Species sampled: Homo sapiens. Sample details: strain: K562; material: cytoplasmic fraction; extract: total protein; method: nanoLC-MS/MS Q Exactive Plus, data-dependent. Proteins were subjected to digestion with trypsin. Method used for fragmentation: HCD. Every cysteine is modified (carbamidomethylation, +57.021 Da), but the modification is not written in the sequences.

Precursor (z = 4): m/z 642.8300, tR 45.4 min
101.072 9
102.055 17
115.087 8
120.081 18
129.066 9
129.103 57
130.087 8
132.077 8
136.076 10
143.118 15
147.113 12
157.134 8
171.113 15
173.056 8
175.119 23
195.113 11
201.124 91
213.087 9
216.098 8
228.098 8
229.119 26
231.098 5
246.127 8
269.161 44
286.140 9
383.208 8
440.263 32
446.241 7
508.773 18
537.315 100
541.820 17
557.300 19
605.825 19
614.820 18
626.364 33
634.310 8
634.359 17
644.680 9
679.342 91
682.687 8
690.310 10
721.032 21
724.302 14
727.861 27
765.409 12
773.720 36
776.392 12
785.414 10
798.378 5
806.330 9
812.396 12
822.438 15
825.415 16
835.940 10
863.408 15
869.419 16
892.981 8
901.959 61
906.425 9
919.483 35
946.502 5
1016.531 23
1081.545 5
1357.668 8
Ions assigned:
175.12 y1 +R
440.26 y4 +PAP
537.32 y5 +P
269.16 y5²⁺
765.41 y7 +PM
383.21 y7²⁺
822.44 y8 +G
919.48 y9 +P
1016.53 y10 +P
508.77 y10²⁺
557.30 y11²⁺ +P
605.83 y12²⁺ +P
129.10 b2²⁺ +KK
946.50 b9
614.82 b12²⁺ +PAN
1357.67 b13 +E
679.34 b13²⁺
776.39 b15²⁺ +PP
901.96 b18²⁺ +PPG
195.11 internal PP
213.09 internal PD
446.24 internal PPPPG
102.06 immonium E
Rank 1: KKPPPPDADPANEPPPPGPMPPAPR as its M+1 isotope
Est. probability: 90%
Also possible: none close
Modified residues: none
Chemical formula: C116H179N31O33S
Theoretical neutral mass: 2566.3002 Da
Share of listed intensity explained: 52%
Bonds covered: 12 of 24
From protein: OTU domain-containing protein 5 (OTUD5, Q96G74)
Residues: 7-31
Protein's organism: Homo sapiens
Measured neutral mass: 2567.291 Da (M+1 peak)
Order taken from the database: P3-D9, P10-N12, P19-M20, P22-P24